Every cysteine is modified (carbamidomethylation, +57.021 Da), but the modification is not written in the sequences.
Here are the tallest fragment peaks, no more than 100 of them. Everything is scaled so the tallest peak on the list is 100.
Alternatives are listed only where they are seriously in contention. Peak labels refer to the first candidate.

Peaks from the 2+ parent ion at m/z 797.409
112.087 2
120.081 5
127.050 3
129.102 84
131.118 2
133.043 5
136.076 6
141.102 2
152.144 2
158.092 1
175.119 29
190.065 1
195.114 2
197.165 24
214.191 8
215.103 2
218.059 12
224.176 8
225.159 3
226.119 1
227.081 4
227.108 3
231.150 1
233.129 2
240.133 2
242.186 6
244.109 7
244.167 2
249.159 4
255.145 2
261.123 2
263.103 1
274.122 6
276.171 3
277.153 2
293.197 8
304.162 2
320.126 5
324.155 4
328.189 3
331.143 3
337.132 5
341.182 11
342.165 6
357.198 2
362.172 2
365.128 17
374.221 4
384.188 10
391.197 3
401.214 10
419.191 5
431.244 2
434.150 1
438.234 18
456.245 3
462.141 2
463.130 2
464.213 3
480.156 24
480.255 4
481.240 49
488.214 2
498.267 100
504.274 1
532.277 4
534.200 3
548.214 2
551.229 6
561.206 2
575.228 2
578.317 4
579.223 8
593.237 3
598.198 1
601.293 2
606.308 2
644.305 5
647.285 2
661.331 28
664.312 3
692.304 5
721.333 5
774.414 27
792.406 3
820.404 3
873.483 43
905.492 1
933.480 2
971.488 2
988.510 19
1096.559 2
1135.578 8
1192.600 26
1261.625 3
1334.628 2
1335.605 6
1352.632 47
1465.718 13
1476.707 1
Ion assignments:
y1: 175.119
y2: 304.162
y3: 401.214
y4: 498.267
y5: 661.331
y6: 774.414
y7: 873.483
y8: 988.510
y9: 1135.578
y10: 1192.600
y11: 1352.632
y12: 1465.718
b2: 242.186
b5: 606.308
b6: 721.333
b7: 820.404
b8: 933.480
b9: 1096.559
y1-17: 158.092
y3-17: 384.188
y4-18: 480.255
y4-17: 481.240
y5-17: 644.305
y8-17: 971.488
y11-18: 1334.628
y11-17: 1335.605
b2-18: 224.176
b2-17: 225.159
a2: 214.191
a3: 374.221
a7: 792.406
a8: 905.492
internal CG-28: 190.065
internal PP: 195.114
internal DV: 215.103
internal CG: 218.059
internal YP-28: 233.129
internal LY-28: 249.159
internal YP: 261.123
internal FD: 263.103
internal IC: 274.122
internal LY: 277.153
internal GFD: 320.126
internal PPE: 324.155
internal DVL: 328.189
internal ICG: 331.143
internal FDV: 362.172
internal CGF: 365.128
internal GFDV: 419.191
internal CGFD: 480.156
Imm-R-17: 112.087
Imm-F: 120.081
Imm-C(cam): 133.043
Imm-Y: 136.076
Proposed peptides:
  KICGFDVLYPPER (prob. 99%)
Modified residues: only the fixed ones
Elemental formula: C73H112N18O20S
Explained intensity: 69%

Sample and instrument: Recorded for this sample: run type: standard. Peptides were fragmented with HCD. Sample: chemically synthesised peptides.